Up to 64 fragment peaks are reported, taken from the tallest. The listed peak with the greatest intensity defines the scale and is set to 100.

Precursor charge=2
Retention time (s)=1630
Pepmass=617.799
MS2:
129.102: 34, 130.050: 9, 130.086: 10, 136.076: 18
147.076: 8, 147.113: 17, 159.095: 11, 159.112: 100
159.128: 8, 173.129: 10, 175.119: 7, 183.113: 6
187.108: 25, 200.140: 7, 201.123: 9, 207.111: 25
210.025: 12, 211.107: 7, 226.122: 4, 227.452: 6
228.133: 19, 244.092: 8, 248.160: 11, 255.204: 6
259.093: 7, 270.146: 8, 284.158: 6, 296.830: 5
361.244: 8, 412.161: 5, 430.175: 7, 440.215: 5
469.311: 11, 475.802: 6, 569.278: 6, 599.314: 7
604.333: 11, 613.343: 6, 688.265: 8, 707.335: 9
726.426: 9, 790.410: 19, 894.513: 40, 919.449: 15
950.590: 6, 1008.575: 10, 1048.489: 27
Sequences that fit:
1) SVEEWNEITK: 99%
Modifications: none; Elemental formula: C54H83N13O20; Calculated monoisotopic mass: 1233.5877 Da; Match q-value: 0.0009; Observed mass: 1233.583 Da; Order not shown by the fragments: S1-V2, N6-E7
Fragment matches: 129.102: y1-H2O; 130.086: y1-NH3; 147.113: y1; 159.112: a2; 187.108: b2; 248.160: y2; 361.244: y3; 412.161: internal EWN-H2O; 430.175: internal EWN; 604.333: y5; 790.410: y6; 919.449: y7; 1048.489: y8

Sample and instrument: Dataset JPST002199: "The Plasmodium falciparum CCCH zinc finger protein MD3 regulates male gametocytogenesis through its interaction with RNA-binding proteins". Experimental condition: organism: Plasmodium falciparum. For digestion, trypsin was used. Fragmentation = HCD.